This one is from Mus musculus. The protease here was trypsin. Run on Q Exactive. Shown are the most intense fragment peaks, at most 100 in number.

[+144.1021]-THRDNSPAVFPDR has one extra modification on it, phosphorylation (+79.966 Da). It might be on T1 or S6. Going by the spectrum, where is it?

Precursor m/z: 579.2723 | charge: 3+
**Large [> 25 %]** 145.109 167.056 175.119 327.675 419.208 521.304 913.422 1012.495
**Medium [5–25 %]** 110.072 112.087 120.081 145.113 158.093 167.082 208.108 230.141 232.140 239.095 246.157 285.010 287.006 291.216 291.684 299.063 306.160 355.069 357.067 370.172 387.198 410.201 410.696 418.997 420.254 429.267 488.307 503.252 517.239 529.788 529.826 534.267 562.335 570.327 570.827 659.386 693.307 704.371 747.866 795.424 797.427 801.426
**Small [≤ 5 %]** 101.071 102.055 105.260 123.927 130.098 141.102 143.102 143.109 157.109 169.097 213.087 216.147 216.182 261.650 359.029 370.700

site: S6 | peptide: [+144.1021]-THRDNS[+79.9663]PAVFPDR. Ion evidence (b1 at 246.157 and b4 2+ at 327.675) fits S6, not T1.

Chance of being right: 0.99
Interpreted peaks: Imm-H at 110.072, Imm-R-NH3 at 112.087, Imm-F at 120.081, cleaved tag at 145.109, y1-H2O at 157.109, y1-NH3 at 158.093, y1 at 175.119, b1 at 246.157, b3-NH3 2+ at 261.650, b4 2+ at 327.675, y3-NH3 at 370.172, y3 at 387.198, b6-H3PO4 2+ at 419.208, b8-H3PO4 2+ at 503.252, y4-NH3 at 517.239, b3-H2O at 521.304, y4 at 534.267, y6 at 704.371, y7 at 801.426